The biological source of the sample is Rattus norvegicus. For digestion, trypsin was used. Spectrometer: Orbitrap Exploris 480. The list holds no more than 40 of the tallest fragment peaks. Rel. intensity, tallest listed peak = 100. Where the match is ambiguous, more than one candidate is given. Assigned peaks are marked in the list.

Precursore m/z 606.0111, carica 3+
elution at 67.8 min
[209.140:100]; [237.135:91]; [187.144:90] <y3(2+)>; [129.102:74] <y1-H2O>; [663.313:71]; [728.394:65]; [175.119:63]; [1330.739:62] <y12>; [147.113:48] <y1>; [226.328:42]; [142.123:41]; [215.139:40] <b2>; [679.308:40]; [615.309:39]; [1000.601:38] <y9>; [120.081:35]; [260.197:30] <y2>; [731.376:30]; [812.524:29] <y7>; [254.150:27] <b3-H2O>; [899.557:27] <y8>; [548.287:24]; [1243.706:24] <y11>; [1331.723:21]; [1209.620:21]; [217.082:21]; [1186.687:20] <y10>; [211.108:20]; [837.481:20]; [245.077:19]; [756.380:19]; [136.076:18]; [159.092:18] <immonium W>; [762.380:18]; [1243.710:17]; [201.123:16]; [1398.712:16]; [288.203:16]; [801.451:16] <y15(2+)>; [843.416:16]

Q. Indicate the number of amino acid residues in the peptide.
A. It has 17 residues.

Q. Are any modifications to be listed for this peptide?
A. Modifications to report: none.

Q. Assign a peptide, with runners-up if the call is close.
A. {"LTGTLSGWTSPKDVILK": "99%"}

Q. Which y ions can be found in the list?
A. y1, y2, y3, y7, y8, y9, y10, y11, y12 and y15.